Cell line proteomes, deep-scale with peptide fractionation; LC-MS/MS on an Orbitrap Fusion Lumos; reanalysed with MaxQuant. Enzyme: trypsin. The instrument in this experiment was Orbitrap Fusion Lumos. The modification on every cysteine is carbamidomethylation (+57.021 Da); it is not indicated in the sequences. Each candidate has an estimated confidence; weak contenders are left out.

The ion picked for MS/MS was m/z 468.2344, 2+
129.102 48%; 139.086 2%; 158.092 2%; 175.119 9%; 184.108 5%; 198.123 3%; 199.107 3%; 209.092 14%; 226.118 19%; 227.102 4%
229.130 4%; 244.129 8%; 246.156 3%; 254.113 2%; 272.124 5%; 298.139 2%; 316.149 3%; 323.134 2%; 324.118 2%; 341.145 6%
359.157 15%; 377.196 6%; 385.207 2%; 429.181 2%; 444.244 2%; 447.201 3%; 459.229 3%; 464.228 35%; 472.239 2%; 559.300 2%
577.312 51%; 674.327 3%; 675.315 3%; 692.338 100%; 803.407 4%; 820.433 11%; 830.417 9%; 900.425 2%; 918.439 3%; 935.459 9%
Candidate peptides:
1. DKDLSMAR (99%)
Mods: none | Monoisotopic mass: 934.4542 Da | Backbone bonds with an ion: 7 of 7 | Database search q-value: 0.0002 | Measured neutral mass: 934.454 Da
Assigned peaks: y_1-17 (158.092), y_1 (175.119), b_2-18 (226.118), b_2-17 (227.102), y_2-17 (229.130), b_2 (244.129), y_2 (246.156), DLS-18 internal (298.139), DLS internal (316.149), b_3-18 (341.145), b_3 (359.157), y_3 (377.196), a_4 (444.244), y_4-17 (447.201), prec-18(2+) (459.229), y_4 (464.228), b_4 (472.239), y_5-18 (559.300), y_5 (577.312), y_6-18 (674.327), y_6-17 (675.315), y_6 (692.338), y_7-17 (803.407), y_7 (820.433), prec (935.459)